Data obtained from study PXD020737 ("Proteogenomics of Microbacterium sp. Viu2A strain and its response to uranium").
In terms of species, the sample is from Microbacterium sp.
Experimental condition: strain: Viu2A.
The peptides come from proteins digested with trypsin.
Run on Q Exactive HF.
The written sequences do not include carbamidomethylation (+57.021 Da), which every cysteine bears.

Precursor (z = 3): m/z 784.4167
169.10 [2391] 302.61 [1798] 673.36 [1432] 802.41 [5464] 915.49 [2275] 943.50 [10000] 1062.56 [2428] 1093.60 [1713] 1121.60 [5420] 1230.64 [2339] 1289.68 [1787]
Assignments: y6 (673.36); y7 +E (802.41); y8 +I (915.49); y9 +F (1062.56); y11 +PA (1230.64); b11 (1121.60); b13 +PA (1289.68); a11 (1093.60); internal AP (169.10)
Rank 1: GLLDARPEPTAPAFIENGVEVR
ID confidence: toss-up
Other candidates: none found